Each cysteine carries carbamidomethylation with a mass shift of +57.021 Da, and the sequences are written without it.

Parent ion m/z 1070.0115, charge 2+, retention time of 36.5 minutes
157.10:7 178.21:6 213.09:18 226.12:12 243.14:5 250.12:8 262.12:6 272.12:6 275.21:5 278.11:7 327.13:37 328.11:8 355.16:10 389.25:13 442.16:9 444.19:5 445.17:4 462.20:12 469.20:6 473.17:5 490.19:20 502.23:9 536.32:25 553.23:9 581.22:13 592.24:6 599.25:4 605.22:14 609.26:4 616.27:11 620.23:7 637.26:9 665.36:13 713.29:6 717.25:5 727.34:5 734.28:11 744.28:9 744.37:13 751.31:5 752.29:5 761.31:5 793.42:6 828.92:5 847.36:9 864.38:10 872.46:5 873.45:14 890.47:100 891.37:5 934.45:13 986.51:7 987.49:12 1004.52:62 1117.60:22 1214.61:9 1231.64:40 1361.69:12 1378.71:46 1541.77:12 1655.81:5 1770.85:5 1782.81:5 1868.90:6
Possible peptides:
#1 GVDPDNYFNINPQEFNKK [high]
Elemental formula: C96H139N25O31
Monoisotopic mass: 2138.0069 Da
Explained intensity: 82%
Neutral mass: 2138.008 Da
Annotation: 890.47 y7 | 1004.52 y8 | 1378.71 y11 | 1231.64 y10 | 327.13 internal PDN | 536.32 y4 | 1117.60 y9 | 490.19 internal PDNY | 213.09 internal DP | 873.45 y7-NH3 | 744.37 internal PQEFNK | 934.45 y15(2+) | 581.22 b6-NH3 | 389.25 y3 | 665.36 y5 | 1361.69 y11-NH3 | 226.12 internal PQ | 987.49 y8-NH3 | 1541.77 y12 | 616.27 internal PQEFN | 355.16 internal PQE | 442.16 internal DPDN | 502.23 internal PQEF | 744.28 b7-NH3 | 1214.61 y10-NH3 | 637.26 internal PDNYF | 328.11 internal DPD | 250.12 internal NY-CO | 157.10 b2 | 986.51 y8-H2O | 278.11 internal NY | 272.12 b3 | 469.20 internal NPQE | 262.12 internal FN | 793.42 y6 | 1655.81 y13 | 1770.85 y14 | 751.31 internal PDNYFN | 872.46 y7-H2O | 275.21 y2 | 243.14 internal NK | 761.31 b7

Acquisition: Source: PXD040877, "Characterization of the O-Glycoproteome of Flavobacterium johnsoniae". The sample originates from Flavobacterium johnsoniae UW101. The sample: strain: UW101; extract: SDS-PAGE gel bands, trypsin digest. Proteins were proteolysed with trypsin. Measurements were performed with Orbitrap Fusion Lumos as the instrument.